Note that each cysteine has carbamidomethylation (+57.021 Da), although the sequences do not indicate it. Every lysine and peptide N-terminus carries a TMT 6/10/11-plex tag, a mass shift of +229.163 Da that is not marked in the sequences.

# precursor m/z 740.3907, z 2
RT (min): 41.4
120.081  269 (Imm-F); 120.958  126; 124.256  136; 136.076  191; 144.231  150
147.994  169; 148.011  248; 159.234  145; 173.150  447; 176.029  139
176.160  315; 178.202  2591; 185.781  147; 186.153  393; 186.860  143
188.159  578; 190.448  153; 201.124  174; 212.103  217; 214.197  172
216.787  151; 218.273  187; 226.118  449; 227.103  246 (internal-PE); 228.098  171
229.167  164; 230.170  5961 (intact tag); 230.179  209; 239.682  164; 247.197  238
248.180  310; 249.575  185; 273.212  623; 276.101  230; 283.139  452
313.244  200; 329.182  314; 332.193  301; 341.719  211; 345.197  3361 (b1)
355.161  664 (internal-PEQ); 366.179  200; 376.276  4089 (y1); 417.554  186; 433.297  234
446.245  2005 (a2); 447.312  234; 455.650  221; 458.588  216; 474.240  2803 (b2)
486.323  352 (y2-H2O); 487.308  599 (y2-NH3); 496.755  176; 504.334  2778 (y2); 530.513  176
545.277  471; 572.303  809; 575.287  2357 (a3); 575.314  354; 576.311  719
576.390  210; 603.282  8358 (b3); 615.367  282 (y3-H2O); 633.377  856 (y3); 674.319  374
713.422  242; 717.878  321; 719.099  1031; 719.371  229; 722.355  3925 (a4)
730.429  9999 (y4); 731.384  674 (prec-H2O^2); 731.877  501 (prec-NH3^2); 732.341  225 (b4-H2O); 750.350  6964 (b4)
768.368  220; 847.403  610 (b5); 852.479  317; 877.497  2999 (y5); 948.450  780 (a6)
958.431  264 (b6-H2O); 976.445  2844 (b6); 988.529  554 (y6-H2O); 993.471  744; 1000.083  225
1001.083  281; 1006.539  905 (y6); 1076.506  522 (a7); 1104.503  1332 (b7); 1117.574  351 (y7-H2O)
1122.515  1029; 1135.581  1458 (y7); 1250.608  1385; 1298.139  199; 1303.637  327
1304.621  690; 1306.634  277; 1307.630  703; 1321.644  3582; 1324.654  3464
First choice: DEEFPEQK (firm, 99%)
Modified residues: only the fixed ones
Elemental formula: C60[13C]8H104N12[15N]2O22
Calculated mass: 1478.7659 Da
Intensity explained: 69%
Source protein: Vinculin (Vcl, Q64727)
Location: 882-889
Order taken from the database: none

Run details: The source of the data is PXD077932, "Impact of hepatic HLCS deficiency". Derived from Mus musculus. Conditions of this sample: run type: fraction series; material: liver; genotype: Hlcs floxed; time: 24 h fasted; tmt mix: eGFP-injected control and iCre-injected Hlcs liver knockout; fraction: 4. The proteins underwent trypsin digestion. Spectra were recorded on Orbitrap Fusion Lumos using HCD fragmentation.